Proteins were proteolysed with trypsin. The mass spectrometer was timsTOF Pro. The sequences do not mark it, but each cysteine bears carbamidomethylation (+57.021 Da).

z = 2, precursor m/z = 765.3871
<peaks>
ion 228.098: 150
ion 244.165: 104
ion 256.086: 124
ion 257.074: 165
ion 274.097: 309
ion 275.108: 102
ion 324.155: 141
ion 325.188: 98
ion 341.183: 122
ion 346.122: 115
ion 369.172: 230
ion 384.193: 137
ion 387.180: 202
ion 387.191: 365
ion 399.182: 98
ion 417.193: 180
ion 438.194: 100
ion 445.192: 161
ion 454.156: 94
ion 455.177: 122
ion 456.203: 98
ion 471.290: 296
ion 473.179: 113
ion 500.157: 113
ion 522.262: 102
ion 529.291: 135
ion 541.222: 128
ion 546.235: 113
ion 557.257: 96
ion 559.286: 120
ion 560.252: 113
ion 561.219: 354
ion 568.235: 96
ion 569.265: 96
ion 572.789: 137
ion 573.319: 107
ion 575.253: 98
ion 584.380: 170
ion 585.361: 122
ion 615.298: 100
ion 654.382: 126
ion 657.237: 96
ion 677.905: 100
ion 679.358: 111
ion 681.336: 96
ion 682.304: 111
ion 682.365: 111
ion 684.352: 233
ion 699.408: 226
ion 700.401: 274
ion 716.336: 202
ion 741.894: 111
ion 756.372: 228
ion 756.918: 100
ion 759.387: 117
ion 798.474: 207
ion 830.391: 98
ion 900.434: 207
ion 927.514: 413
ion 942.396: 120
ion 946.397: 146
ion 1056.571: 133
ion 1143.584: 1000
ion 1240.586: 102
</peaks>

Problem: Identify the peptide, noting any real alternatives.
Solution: GDSLTEEVDLNLPK
Reliability: near certain, 99%
Runners-up: none

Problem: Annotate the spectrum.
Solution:
| m/z | ion |
|---|---|
| 244.17 | y2 |
| 325.19 | internal NLP |
| 456.20 | b5-H2O |
| 471.29 | y4 |
| 584.38 | y5 |
| 679.36 | y12++ |
| 682.37 | y6-NH3 |
| 699.41 | y6 |
| 756.37 | p-H2O++ |
| 798.47 | y7 |
| 927.51 | y8 |
| 946.40 | b9 |
| 1056.57 | y9 |

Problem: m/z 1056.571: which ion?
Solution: m/z 1056.571 = y9; the last 9 residues (EEVDLNLPK), charge 1+.

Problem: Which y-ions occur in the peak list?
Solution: y2, y4, y5, y6, y7, y8, y9 and y12.

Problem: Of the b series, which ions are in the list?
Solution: b9.

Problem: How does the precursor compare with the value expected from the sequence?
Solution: -1.6 ppm, based on a calculated m/z of 765.3883.